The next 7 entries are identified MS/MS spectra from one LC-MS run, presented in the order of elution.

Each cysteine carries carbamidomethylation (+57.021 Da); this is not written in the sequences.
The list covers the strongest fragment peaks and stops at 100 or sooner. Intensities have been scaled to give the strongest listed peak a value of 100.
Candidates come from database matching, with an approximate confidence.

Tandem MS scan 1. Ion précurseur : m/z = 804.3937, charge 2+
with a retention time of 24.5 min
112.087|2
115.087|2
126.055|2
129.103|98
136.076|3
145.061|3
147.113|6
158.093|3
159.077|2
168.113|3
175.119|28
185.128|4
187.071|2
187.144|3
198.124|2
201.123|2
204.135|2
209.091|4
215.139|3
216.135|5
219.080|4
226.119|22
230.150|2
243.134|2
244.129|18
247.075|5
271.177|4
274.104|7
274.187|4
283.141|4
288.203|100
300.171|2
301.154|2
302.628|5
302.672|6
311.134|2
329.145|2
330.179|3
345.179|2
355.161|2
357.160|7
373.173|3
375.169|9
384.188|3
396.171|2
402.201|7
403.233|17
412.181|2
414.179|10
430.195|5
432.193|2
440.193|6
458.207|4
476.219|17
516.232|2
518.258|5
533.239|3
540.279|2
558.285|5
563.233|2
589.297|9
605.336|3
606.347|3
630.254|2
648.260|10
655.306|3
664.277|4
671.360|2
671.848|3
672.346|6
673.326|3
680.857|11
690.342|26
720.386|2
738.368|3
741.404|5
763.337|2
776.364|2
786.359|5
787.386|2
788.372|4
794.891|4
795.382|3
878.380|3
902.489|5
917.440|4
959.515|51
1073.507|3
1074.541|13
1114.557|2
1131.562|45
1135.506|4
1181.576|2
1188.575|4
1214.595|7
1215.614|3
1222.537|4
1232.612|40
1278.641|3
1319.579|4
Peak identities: 112.087 (R-NH3 immonium) | 158.093 (y1-NH3) | 159.077 (int TG) | 175.119 (y1) | 187.071 (int AD) | 187.144 (int IT-CO) | 215.139 (int IT) | 216.135 (int DK-CO) | 219.080 (a2) | 230.150 (int KT) | 244.129 (int DK) | 247.075 (b2) | 271.177 (y2-NH3) | 274.104 (int TGD) | 288.203 (y2) | 329.145 (int GDGV) | 345.179 (int DKT) | 357.160 (b3-H2O) | 375.169 (b3) | 402.201 (int DKTG) | 403.233 (y3) | 458.207 (b4-H2O) | 476.219 (b4) | 518.258 (y4) | 533.239 (b5) | 589.297 (y5) | 630.254 (b6-H2O) | 648.260 (b6) | 671.848 (y13-H2O^2) | 672.346 (y13-NH3^2) | 680.857 (y13^2) | 690.342 (y6) | 738.368 (y14^2) | 794.891 (p-H2O^2) | 795.382 (p-NH3^2) | 902.489 (y8) | 917.440 (b9) | 959.515 (y9) | 1074.541 (y10) | 1131.562 (y11) | 1214.595 (y12-H2O) | 1232.612 (y12) | 1319.579 (b13)
Suggested sequence: MDKTGDGVITADDLR via the M+1 peak
Posterior probability: 99%

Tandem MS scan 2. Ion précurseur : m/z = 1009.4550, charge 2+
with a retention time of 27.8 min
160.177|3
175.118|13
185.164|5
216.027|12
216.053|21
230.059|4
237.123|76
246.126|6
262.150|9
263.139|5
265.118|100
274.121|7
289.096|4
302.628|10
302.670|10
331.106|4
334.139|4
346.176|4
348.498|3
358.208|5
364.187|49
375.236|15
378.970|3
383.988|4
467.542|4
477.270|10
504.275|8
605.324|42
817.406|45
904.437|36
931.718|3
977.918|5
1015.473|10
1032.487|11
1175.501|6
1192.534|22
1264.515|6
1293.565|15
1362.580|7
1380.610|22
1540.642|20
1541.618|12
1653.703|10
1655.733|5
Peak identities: 175.118 (y1) | 237.123 (a2) | 246.126 (int LC-CO) | 262.150 (y2) | 263.139 (int YV) | 265.118 (b2) | 274.121 (int LC) | 289.096 (int CQ) | 346.176 (b3-H2O) | 358.208 (y3-NH3) | 364.187 (b3) | 375.236 (y3) | 477.270 (b4) | 504.275 (y4) | 605.324 (y5) | 817.406 (y7) | 904.437 (y8) | 1015.473 (y9-NH3) | 1032.487 (y9) | 1175.501 (y10-NH3) | 1192.534 (y10) | 1293.565 (y11) | 1362.580 (y12-H2O) | 1380.610 (y12) | 1540.642 (y13) | 1653.703 (y14)
Suggested sequence: TYVLCSTCQSPDTELSR via the M+1 peak
Posterior probability: 99%

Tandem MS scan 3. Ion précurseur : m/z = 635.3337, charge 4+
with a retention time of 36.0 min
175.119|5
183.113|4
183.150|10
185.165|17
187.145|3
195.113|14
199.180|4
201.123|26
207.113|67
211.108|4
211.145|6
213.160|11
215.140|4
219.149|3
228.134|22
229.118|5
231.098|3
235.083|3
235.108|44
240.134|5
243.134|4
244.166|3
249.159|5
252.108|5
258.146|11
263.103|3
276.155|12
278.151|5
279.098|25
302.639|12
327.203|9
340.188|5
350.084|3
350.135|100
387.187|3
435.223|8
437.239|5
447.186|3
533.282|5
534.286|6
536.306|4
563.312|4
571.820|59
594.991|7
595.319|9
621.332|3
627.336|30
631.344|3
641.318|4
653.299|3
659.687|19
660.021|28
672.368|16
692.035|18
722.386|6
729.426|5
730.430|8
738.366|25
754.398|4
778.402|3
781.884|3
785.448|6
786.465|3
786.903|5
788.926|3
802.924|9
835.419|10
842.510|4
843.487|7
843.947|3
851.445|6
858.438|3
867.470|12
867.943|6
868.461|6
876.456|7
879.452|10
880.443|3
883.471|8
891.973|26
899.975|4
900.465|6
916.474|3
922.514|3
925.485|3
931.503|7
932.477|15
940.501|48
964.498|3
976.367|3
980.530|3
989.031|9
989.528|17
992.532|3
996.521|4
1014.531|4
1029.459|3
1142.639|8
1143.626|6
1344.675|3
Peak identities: 183.150 (int IP-CO) | 195.113 (int PP) | 201.123 (int DI-CO) | 207.113 (a2) | 211.145 (int IP) | 215.140 (int LE-CO) | 229.118 (int DI) | 235.108 (b2) | 243.134 (int LE) | 258.146 (y2-H2O) | 276.155 (y2) | 279.098 (int YD) | 340.188 (int PLE) | 350.135 (b3) | 387.187 (y3-H2O) | 437.239 (int PPLE) | 536.306 (int PPLEV) | 563.312 (y9-NH3^2) | 571.820 (y9^2) | 594.991 (y15^3) | 627.336 (y16^3) | 631.344 (int PPPPLE) | 641.318 (int PLEVSD) | 659.687 (y17^3) | 660.021 (y17^3 isotope) | 672.368 (y6) | 692.035 (y18^3) | 722.386 (y12^2) | 754.398 (b20^3) | 778.402 (y13-NH3^2) | 786.903 (y13^2) | 851.445 (b8) | 858.438 (y7) | 883.471 (y15-NH3^2) | 891.973 (y15^2) | 931.503 (y16-H2O^2) | 940.501 (y16^2) | 964.498 (b9) | 980.530 (y17-NH3^2) | 989.031 (y17^2) | 989.528 (y17^2 isotope) | 996.521 (y8-H2O) | 1014.531 (y8) | 1142.639 (y9) | 1344.675 (y11)
Suggested sequence: AYDIPPPPLEVSDKRWPGLEEK via the M+2 peak
Posterior probability: 99%

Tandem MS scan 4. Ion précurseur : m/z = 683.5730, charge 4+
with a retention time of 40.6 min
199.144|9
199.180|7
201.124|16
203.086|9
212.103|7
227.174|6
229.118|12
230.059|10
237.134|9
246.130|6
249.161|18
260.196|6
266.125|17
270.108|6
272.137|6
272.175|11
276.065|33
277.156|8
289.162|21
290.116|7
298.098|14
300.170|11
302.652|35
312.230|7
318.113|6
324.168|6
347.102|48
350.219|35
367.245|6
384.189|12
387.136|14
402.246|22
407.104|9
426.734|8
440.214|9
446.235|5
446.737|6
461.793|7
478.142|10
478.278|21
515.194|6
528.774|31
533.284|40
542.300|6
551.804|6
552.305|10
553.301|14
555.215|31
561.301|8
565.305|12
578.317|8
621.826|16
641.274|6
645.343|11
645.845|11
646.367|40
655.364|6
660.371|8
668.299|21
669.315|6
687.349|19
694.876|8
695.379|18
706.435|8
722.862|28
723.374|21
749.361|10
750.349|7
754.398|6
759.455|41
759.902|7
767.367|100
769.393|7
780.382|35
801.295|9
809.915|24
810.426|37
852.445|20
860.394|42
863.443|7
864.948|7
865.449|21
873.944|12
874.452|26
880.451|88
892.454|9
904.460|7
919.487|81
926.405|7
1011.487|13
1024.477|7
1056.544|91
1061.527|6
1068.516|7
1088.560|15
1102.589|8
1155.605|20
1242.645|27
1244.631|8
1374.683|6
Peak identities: 199.180 (int LL-CO) | 201.124 (int DL-CO) | 203.086 (int AM) | 227.174 (int LL) | 229.118 (int DL) | 237.134 (int VH) | 266.125 (int HQ) | 272.137 (y2-NH3) | 276.065 (int CD) | 289.162 (y2) | 290.116 (int AMS) | 298.098 (int HC) | 318.113 (int DAM) | 324.168 (int SVH) | 347.102 (int CDA) | 350.219 (b3) | 384.189 (b7^2) | 402.246 (y3) | 407.104 (int MCD) | 478.142 (int MCDA) | 478.278 (b4) | 528.774 (y8^2) | 533.284 (y4) | 565.305 (b5) | 578.317 (y9^2) | 621.826 (y10^2) | 646.367 (y5) | 687.349 (y11^2) | 722.862 (y12^2) | 749.361 (b7-H2O) | 750.349 (b7-NH3) | 759.455 (y6) | 767.367 (b7) | 780.382 (y13^2) | 860.394 (y14^2) | 880.451 (b8) | 919.487 (y7) | 1011.487 (b9) | 1056.544 (y8) | 1155.605 (y9) | 1242.645 (y10)
Suggested sequence: VLHQSSDLMCDAMSVHCLLMINR via the M+1 peak
Posterior probability: 99%

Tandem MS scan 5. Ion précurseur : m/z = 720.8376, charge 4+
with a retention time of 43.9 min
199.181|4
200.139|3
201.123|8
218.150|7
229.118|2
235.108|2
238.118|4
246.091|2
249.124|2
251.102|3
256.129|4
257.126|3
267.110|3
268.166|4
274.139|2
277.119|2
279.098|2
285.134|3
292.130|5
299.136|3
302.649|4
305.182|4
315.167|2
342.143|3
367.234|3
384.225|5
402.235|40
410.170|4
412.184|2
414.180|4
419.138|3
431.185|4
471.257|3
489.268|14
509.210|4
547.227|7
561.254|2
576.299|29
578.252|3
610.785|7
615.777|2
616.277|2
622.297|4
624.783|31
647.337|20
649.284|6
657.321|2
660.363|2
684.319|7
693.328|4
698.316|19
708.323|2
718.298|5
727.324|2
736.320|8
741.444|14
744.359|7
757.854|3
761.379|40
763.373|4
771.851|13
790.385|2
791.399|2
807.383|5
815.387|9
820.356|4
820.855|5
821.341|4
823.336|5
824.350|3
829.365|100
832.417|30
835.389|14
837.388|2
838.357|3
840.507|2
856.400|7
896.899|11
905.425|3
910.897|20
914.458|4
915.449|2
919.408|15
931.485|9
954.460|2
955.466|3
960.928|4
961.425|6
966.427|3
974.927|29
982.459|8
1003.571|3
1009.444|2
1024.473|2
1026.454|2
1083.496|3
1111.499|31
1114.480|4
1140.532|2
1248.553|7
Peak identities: 200.139 (y2-H2O) | 201.123 (y2-NH3) | 218.150 (y2) | 238.118 (int PSA-H2O) | 249.124 (int FE-CO) | 251.102 (int DY-CO) | 256.129 (int PSA) | 257.126 (int ANA) | 267.110 (int EH) | 277.119 (int FE) | 279.098 (int DY) | 285.134 (int HF) | 292.130 (int YQ) | 305.182 (y3) | 315.167 (y7-H2O^2) | 384.225 (y4-H2O) | 402.235 (y4) | 410.170 (int FFD) | 414.180 (int FEH) | 431.185 (b3) | 471.257 (y5-H2O) | 489.268 (y5) | 547.227 (int HFFD) | 576.299 (y6) | 578.252 (b4) | 615.777 (b10-H2O^2) | 616.277 (b10-H2O^2 isotope) | 624.783 (b10^2) | 647.337 (y7) | 649.284 (b5) | 698.316 (b11^2) | 708.323 (a6) | 736.320 (b6) | 744.359 (y20^3) | 761.379 (y8) | 771.851 (b12^2) | 807.383 (y15-H2O^2) | 815.387 (y9-NH3) | 820.356 (b13-H2O^2) | 820.855 (b13-NH3^2) | 829.365 (b13^2) | 832.417 (y9) | 835.389 (b7) | 910.897 (b14^2) | 914.458 (y10-NH3) | 931.485 (y10) | 954.460 (a8) | 955.466 (a8 isotope) | 974.927 (b15^2) | 982.459 (b8) | 1111.499 (b9) | 1248.553 (b10)
Suggested sequence: RNCFASVFEHFFDYQVANASSPSAK via the M+1 peak
Posterior probability: 99%

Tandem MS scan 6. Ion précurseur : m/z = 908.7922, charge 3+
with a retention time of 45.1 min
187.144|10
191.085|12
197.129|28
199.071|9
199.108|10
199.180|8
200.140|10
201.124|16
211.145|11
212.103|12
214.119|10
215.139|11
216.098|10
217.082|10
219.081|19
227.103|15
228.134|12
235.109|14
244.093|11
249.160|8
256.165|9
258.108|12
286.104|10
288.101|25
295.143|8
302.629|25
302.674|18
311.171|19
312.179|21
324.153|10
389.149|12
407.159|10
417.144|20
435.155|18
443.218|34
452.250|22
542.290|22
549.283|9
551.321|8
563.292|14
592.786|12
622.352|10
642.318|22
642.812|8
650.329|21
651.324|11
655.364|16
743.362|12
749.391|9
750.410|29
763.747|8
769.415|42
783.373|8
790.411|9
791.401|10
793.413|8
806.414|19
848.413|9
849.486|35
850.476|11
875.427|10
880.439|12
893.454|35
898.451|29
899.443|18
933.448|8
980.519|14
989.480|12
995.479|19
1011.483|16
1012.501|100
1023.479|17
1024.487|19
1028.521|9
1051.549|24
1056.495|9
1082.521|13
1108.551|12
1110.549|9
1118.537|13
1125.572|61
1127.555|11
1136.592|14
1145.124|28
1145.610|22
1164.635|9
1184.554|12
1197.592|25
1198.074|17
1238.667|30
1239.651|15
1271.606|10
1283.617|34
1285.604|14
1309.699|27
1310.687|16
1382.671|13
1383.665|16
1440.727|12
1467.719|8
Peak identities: 191.085 (a2) | 199.071 (int SE-H2O) | 199.108 (int EP-CO) | 200.140 (int QV-CO) | 216.098 (int NE-CO) | 217.082 (int SE) | 219.081 (b2) | 227.103 (int EP) | 228.134 (int QV) | 244.093 (int NE) | 288.101 (b3-H2O) | 312.179 (y2) | 324.153 (int EPP) | 407.159 (a4) | 417.144 (b4-H2O) | 435.155 (b4) | 443.218 (y3) | 452.250 (int PPEK) | 542.290 (y4) | 551.321 (int PPEKV) | 563.292 (y9^2) | 592.786 (b11^2) | 622.352 (int PPEKVA) | 642.318 (b12^2) | 655.364 (y5) | 743.362 (b14^2) | 769.415 (y6) | 791.401 (b15-NH3^2) | 880.439 (y7-H2O) | 898.451 (y7) | 995.479 (y8-NH3) | 1012.501 (y8) | 1056.495 (b10) | 1082.521 (b20-H2O^2) | 1108.551 (y9-NH3) | 1125.572 (y9) | 1136.592 (y20-NH3^2) | 1145.124 (y20^2) | 1184.554 (b11) | 1197.592 (b22-H2O^2) | 1198.074 (b22-NH3^2) | 1238.667 (y10) | 1283.617 (b12) | 1309.699 (y11) | 1440.727 (y12) | 1467.719 (b14-H2O)
Suggested sequence: MSSEPPEKVAQVMALLNENLVMHR via the M+1 peak
Posterior probability: 99%

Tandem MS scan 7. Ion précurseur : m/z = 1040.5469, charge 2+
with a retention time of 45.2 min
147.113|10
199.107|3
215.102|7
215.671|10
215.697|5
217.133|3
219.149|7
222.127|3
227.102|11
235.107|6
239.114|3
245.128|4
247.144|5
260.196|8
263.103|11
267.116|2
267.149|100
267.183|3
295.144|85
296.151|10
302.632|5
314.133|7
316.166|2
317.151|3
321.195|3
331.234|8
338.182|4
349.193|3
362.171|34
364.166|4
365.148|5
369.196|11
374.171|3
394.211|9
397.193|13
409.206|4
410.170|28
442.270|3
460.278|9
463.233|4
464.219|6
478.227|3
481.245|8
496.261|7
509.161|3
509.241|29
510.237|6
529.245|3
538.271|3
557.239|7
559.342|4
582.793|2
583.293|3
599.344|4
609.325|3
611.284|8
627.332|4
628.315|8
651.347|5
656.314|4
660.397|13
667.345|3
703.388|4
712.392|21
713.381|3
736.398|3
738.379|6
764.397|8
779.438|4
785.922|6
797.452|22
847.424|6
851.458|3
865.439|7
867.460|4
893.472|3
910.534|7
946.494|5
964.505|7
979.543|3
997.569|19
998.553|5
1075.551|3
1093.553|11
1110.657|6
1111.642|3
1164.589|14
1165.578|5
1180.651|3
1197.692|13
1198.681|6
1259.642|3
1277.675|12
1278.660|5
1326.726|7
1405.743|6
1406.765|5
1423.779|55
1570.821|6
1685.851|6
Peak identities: 147.113 (y1) | 199.107 (int PE-CO) | 215.102 (int VD) | 217.133 (int FP-CO) | 219.149 (int FV-CO) | 227.102 (int PE) | 235.107 (int DF-CO) | 239.114 (int HT) | 245.128 (int FP) | 247.144 (int FV) | 260.196 (y2) | 263.103 (int DF) | 267.149 (a2) | 295.144 (b2) | 314.133 (int PES) | 331.234 (y3) | 338.182 (int SLH) | 362.171 (int FVD) | 374.171 (int FPE) | 394.211 (b3) | 442.270 (y4-H2O) | 460.278 (y4) | 481.245 (a4) | 509.241 (b4) | 559.342 (y5) | 599.344 (y11^2) | 627.332 (int PESLSL) | 628.315 (a5) | 656.314 (b5) | 660.397 (y6) | 703.388 (y13-H2O^2) | 712.392 (y13^2) | 779.438 (y7-H2O) | 785.922 (y14^2) | 797.452 (y7) | 910.534 (y8) | 979.543 (y9-H2O) | 997.569 (y9) | 1110.657 (y10) | 1180.651 (y11-NH3) | 1197.692 (y11) | 1326.726 (y12) | 1406.765 (y13-NH3) | 1423.779 (y13) | 1685.851 (y15)
Suggested sequence: FFVDFPESLSLHTVEALK via the M+1 peak
Posterior probability: 99%

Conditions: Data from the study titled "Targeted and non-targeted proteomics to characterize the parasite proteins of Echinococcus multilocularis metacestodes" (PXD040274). This one is from Echinococcus multilocularis. The study characterises the proteome of in vitro grown Echinococcus multilocularis metacestodes, comparing vesicle tissue, vesicle fluid and conditioned culture medium, plus vesicle fluid from infected mice, and uses targeted proteomics to follow uptake of HA-tagged antigen B subunits. Sample conditions: material: metacestode vesicle tissue; method: nanoLC C18, Q Exactive, data-dependent label-free. Enzymatic digestion was performed using trypsin. The peptide ions were fragmented by HCD.